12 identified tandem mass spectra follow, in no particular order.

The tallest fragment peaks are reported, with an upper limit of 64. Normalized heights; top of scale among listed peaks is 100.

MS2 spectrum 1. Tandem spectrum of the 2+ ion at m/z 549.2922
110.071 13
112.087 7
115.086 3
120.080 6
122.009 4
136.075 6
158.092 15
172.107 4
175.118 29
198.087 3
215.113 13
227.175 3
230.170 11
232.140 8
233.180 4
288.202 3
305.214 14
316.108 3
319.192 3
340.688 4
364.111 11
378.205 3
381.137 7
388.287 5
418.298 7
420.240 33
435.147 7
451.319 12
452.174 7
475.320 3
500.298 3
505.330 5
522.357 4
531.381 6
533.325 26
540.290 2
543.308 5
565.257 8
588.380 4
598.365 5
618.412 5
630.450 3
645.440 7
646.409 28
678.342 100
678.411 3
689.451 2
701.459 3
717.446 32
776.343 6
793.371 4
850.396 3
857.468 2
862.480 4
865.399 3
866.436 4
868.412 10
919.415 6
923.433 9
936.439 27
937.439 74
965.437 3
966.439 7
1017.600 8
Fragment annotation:
- Imm-R-NH3, 112.087
- y1-NH3, 158.092
- y1, 175.118
- y2-NH3, 215.113
- internal-IL, 227.175
- y2, 232.140
- cleaved tag, 305.214
- y3-NH3, 364.111
- y3, 381.137
- b1, 420.240
- y4-NH3, 435.147
- y4, 452.174
- a2, 505.330
- b2, 533.325
- parent-H2O(2+), 540.290
- y5, 565.257
- a3, 618.412
- b3, 646.409
- y6, 678.342
- a4, 689.451
- b4, 717.446
- b5, 866.436
Candidate: [+304.2071]-DILAC[+45.9877]GR
Confidence: 0.90

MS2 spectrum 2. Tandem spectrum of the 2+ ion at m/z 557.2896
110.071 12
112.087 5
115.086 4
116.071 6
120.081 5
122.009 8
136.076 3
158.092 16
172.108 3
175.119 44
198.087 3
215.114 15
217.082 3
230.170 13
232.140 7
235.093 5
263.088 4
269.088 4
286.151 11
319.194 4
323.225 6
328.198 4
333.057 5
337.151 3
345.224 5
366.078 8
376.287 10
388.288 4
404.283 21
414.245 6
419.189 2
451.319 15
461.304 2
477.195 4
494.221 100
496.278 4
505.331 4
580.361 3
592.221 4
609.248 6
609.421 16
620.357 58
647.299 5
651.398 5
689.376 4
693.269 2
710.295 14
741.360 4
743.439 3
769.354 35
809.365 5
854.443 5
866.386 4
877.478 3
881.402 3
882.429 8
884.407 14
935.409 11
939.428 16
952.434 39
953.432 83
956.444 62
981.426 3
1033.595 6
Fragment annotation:
- Imm-R-NH3, 112.087
- y1-NH3, 158.092
- y1, 175.119
- y2-NH3, 215.114
- internal-TD, 217.082
- y2, 232.140
- internal-C[+45.9877]L-CO, 235.093
- internal-C[+45.9877]L, 263.088
- y3-NH3, 328.198
- y3, 345.224
- internal-TDC[+45.9877], 366.078
- a1, 376.287
- b1, 404.283
- y4-NH3, 477.195
- y4, 494.221
- b2, 505.331
- y5-NH3, 592.221
- y5, 609.248
- b3, 620.357
- y6-NH3, 693.269
- y6, 710.295
- a4, 741.360
- b4, 769.354
Candidate: [+304.2071]-VTDC[+45.9877]LGR
Confidence: 0.90

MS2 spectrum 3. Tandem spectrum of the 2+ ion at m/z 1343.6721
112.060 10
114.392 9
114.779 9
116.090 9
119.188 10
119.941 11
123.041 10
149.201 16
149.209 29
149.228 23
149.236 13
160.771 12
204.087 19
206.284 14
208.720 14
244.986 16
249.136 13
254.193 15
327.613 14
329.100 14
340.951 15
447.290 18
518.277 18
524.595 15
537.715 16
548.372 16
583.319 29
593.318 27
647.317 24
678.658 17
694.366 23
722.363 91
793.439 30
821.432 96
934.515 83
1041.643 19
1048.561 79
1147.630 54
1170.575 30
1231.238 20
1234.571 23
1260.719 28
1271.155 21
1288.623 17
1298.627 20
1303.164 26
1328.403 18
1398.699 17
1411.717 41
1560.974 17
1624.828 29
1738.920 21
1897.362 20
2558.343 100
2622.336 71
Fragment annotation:
- y4-CH4SO, 518.277
- b3, 593.318
- y5-CH4SO, 647.317
- a4, 694.366
- b4, 722.363
- a5, 793.439
- b5, 821.432
- b6, 934.515
- b7, 1048.561
- b8, 1147.630
- y11-CH4SO, 1234.571
- b9, 1260.719
Candidate: [+304.2071]-SSNEVLNVIQGNTTVDELM[+15.9949]M[+15.9949]R
Confidence: 0.90
Calculated mass: 2685.3274 Da | Intensity explained: 39% | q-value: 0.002

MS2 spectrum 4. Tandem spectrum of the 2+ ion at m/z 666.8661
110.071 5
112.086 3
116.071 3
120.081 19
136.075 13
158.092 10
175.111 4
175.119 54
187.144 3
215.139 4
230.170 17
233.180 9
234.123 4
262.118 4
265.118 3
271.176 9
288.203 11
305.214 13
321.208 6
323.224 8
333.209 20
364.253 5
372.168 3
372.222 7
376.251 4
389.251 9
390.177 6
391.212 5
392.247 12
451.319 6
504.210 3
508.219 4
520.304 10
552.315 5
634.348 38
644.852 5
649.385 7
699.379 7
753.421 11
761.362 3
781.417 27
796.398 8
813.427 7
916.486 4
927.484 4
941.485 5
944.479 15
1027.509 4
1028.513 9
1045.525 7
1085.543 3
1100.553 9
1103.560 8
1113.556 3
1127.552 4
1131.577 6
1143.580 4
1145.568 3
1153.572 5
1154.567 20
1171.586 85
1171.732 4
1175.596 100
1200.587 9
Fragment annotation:
- Imm-R-NH3, 112.086
- Imm-F, 120.081
- Imm-Y, 136.075
- y1-NH3, 158.092
- y1, 175.119
- y2-NH3, 271.176
- y2, 288.203
- cleaved tag, 305.214
- a1, 364.253
- y3-NH3, 372.222
- y3, 389.251
- internal-QNF, 390.177
- b1, 392.247
- b2, 520.304
- y4, 552.315
- b3, 634.348
- y5, 699.379
- a4, 753.421
- b4, 781.417
- y6-NH3, 796.398
- y6, 813.427
- a5, 916.486
- y7, 941.485
- b5, 944.479
- b6-H2O, 1027.509
- b6, 1045.525
Candidate: [+304.2071]-SQNFYTLR
Confidence: 0.99
Calculated mass: 1331.7158 Da | Intensity explained: 44% | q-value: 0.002

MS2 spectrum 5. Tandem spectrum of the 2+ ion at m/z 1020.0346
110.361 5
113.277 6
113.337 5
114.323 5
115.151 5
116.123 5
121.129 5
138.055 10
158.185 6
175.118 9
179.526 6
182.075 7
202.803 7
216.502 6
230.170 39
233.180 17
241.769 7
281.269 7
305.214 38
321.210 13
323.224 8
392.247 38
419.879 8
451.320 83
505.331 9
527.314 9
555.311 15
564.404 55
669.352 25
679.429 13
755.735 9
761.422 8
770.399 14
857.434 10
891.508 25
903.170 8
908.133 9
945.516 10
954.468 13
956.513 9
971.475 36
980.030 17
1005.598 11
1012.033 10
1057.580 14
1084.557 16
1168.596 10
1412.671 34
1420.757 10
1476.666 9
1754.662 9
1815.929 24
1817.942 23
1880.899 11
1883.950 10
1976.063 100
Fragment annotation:
- cleaved tag, 305.214
- b1, 392.247
- y1, 451.320
- a2, 527.314
- b2, 555.311
- y2, 564.404
- b3, 669.352
- y3, 679.429
- b4, 770.399
- b5, 857.434
- y5-CH4SO, 891.508
- b6, 971.475
- b7, 1084.557
- y10-CH4SO, 1420.757
Candidate: [+304.2071]-SYNTSNLM[+15.9949]EDLK[+304.2071]
Confidence: 0.99
Calculated mass: 2038.0538 Da | Intensity explained: 42% | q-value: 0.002

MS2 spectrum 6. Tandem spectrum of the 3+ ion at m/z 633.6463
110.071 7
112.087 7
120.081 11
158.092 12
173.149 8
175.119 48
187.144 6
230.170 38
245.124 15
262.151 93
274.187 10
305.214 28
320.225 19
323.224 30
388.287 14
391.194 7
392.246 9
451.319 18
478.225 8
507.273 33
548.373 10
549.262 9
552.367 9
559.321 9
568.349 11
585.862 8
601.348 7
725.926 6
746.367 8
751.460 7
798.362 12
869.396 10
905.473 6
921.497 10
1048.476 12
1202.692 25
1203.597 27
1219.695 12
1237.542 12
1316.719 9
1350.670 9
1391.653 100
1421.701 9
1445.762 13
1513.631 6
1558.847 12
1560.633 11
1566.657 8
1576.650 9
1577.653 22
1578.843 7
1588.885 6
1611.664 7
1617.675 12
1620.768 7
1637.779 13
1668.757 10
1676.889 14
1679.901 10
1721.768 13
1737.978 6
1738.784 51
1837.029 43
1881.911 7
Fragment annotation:
- Imm-R-NH3, 112.087
- Imm-F, 120.081
- y1-NH3, 158.092
- y1, 175.119
- y2-NH3, 245.124
- y2, 262.151
- cleaved tag, 305.214
- y3, 391.194
- b1, 392.246
- y4, 478.225
- b2, 507.273
- y5, 549.262
- b5, 1203.597
- b6, 1350.670
- b7, 1421.701
- b9, 1637.779
Candidate: [+304.2071]-SDC[+45.9877]K[+304.2071]DFASESR
Confidence: 0.90

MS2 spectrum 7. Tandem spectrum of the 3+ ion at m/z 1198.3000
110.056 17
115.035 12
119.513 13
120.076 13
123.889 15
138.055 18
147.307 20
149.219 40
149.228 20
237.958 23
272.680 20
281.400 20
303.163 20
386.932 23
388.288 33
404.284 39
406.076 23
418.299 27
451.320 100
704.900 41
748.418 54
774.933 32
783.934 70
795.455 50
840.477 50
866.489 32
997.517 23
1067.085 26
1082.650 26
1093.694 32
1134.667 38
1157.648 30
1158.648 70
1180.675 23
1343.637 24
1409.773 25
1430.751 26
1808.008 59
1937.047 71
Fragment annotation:
- b1, 418.299
- y1, 451.320
- b7(2+), 704.900
- b8(2+), 748.418
- b9-H2O(2+), 774.933
- b9(2+), 783.934
- y4, 795.455
- b10(2+), 840.477
- y5, 866.489
- b14-H2O(2+), 1067.085
- b4, 1093.694
- y9, 1343.637
- b11, 1808.008
- b12, 1937.047
Candidate: [+304.2071]-IK[+304.2071]QDEADSALQEITVSM[+15.9949]QDASEQK[+304.2071]
Confidence: 0.99
Calculated mass: 3591.8760 Da | Intensity explained: 51% | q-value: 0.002

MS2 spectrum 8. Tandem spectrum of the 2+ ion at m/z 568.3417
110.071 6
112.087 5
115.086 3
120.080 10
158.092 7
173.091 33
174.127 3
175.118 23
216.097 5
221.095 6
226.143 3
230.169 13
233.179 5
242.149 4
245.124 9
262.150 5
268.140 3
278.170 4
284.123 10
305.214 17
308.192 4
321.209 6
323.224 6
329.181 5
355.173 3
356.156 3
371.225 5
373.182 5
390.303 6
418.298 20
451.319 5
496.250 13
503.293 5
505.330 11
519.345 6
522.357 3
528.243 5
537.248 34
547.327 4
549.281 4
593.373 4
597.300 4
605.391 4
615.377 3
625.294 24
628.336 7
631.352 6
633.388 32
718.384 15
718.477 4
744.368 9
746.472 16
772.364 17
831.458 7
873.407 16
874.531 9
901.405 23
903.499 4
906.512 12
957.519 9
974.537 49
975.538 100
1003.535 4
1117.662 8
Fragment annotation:
- Imm-R-NH3, 112.087
- y1-NH3, 158.092
- y1, 175.118
- y2-NH3, 245.124
- y2, 262.150
- cleaved tag, 305.214
- internal-SQL, 329.181
- y3-NH3, 373.182
- a1, 390.303
- b1, 418.298
- y4, 503.293
- b2, 505.330
- a3, 605.391
- b3-H2O, 615.377
- y5, 631.352
- b3, 633.388
- y6, 718.384
- a4, 718.477
- b4, 746.472
- b5, 874.531
Candidate: [+304.2071]-LSQLQSR
Confidence: 0.99
Calculated mass: 1134.6682 Da | Intensity explained: 29% | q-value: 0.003

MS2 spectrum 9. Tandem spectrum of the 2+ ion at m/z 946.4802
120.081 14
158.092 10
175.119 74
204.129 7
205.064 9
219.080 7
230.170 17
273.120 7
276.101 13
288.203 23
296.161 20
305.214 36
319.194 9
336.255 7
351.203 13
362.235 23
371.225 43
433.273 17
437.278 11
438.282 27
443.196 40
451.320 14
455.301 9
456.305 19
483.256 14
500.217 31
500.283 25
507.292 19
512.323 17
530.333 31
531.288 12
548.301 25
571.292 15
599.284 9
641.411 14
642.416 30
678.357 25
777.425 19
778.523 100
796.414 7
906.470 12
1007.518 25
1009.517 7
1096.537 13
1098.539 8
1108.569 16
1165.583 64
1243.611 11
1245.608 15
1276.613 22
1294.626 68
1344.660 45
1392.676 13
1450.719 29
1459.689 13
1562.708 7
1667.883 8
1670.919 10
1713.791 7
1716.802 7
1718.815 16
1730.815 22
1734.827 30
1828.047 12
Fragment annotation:
- Imm-F, 120.081
- y1-NH3, 158.092
- y1, 175.119
- y2-NH3, 273.120
- cleaved tag, 305.214
- b1, 433.273
- y4-NH3, 483.256
- y4, 500.283
- b2, 548.301
- b4, 796.414
- y9, 1009.517
- y10, 1096.537
- b8, 1098.539
- y11, 1243.611
- b9, 1245.608
- y12, 1344.660
- b10, 1392.676
- y13, 1459.689
Candidate: [+304.2071]-QDTFSGTGFFPLDR
Confidence: 0.99
Calculated mass: 1890.9437 Da | Intensity explained: 26% | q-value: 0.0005

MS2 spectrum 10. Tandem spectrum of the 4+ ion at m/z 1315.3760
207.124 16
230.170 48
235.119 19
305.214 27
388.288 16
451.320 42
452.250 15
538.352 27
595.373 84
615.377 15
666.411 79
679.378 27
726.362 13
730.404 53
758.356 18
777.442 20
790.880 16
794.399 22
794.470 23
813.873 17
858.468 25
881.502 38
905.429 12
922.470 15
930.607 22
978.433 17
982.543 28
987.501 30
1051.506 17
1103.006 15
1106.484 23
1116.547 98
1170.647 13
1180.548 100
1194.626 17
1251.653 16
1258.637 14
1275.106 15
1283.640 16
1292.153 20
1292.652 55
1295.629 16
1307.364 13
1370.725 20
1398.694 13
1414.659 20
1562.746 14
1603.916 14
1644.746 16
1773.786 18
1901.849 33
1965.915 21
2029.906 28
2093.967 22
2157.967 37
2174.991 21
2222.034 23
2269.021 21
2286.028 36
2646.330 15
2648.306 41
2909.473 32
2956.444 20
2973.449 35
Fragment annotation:
- internal-PH-CO, 207.124
- internal-PH, 235.119
- cleaved tag, 305.214
- y1, 451.320
- b1, 452.250
- y2, 538.352
- y3, 595.373
- b3-CH4SO, 615.377
- y4, 666.411
- b3, 679.378
- b4-CH4SO, 730.404
- b10(2+), 758.356
- y5-NH3, 777.442
- b4, 794.399
- y5, 794.470
- b11-H2O(2+), 813.873
- b5-CH4SO, 858.468
- y6, 881.502
- b5-NH3, 905.429
- b5, 922.470
- y7, 982.543
- b6-CH4SO, 987.501
- b6, 1051.506
- b7-CH4SO, 1116.547
- b7, 1180.548
- y9-CH4SO, 1194.626
- y9, 1258.637
- b9, 1414.659
- b11, 1644.746
- b12, 1773.786
- b13, 1901.849
- b14-CH4SO, 1965.915
- b14, 2029.906
- b15-CH4SO, 2093.967
- b15, 2157.967
- b16-CH4SO, 2222.034
- b16, 2286.028
- y22-CH4SO, 2909.473
- y22-NH3, 2956.444
- y22, 2973.449
Candidate: [+304.2071]-M[+15.9949]QVDQEEPHTEEQQQQPQTPAENK[+304.2071]AESEEM[+15.9949]ETSQAGSK[+304.2071]
Confidence: 0.99
Calculated mass: 5257.4721 Da | Intensity explained: 72% | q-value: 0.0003

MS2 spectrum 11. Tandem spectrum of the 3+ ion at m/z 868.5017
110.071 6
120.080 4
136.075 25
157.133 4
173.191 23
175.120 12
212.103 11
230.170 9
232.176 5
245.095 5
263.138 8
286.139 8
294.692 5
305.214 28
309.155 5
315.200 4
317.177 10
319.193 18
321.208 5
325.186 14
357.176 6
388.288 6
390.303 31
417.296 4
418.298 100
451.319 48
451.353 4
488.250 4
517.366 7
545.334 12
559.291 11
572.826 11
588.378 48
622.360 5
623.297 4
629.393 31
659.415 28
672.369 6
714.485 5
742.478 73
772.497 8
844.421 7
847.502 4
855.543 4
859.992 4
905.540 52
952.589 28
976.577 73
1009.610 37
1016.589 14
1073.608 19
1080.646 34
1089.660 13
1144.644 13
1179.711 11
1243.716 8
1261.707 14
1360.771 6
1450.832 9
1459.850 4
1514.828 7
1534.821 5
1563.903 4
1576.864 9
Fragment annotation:
- Imm-H, 110.071
- Imm-Y, 136.075
- internal-PN, 212.103
- internal-PM[+15.9949], 245.095
- internal-IGD, 286.139
- y2(2+), 294.692
- cleaved tag, 305.214
- internal-PNI, 325.186
- internal-AIGD, 357.176
- a1, 390.303
- b1, 418.298
- y1, 451.319
- internal-PNIY, 488.250
- y8(2+), 572.826
- y2, 588.378
- y9(2+), 622.360
- b3, 629.393
- y3, 659.415
- internal-PNIYAI, 672.369
- a4, 714.485
- b4, 742.478
- y4, 772.497
- b5, 905.540
- y6-CH4SO, 952.589
- b6, 976.577
- y7-CH4SO, 1009.610
- y6, 1016.589
- y7, 1073.608
- y8-CH4SO, 1080.646
- b7, 1089.660
- y8, 1144.644
- y9-CH4SO, 1179.711
- y9, 1243.716
- b9, 1261.707
- b10, 1360.771
- y12-CH4SO, 1450.832
- b11, 1459.850
- y12, 1514.828
Candidate: [+304.2071]-IPNIYAIGDVVAGPM[+15.9949]LAHK[+304.2071]
Confidence: 0.99
Calculated mass: 2602.4802 Da | Intensity explained: 82% | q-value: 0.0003

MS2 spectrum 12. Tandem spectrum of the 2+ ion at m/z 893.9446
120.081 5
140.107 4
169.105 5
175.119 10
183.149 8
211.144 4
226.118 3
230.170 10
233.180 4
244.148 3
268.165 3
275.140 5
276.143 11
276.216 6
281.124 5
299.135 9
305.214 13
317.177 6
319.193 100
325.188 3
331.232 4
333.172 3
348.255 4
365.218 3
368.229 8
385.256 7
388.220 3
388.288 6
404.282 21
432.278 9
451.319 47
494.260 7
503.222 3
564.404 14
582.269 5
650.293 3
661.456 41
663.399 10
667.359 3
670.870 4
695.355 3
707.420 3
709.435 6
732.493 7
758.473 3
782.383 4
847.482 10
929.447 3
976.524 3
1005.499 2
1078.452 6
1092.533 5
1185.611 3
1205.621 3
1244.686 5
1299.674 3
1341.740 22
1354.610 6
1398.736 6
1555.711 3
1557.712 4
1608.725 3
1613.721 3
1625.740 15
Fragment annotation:
- Imm-F, 120.081
- y1, 175.119
- cleaved tag, 305.214
- y3-NH3, 368.229
- y3, 385.256
- b2, 582.269
- a3, 667.359
- b3, 695.355
- y7, 709.435
- b4, 782.383
- b5, 929.447
- y9, 1005.499
- b6, 1078.452
- y10, 1092.533
- y11, 1205.621
- y12, 1354.610
Candidate: [+304.2071]-QC[+45.9877]LSFC[+45.9877]PAGVPIR
Confidence: 0.90

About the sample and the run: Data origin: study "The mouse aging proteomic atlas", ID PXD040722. Species sampled: Mus musculus. Cleavage enzyme: trypsin. What were the spectra measured on? Orbitrap Fusion Lumos.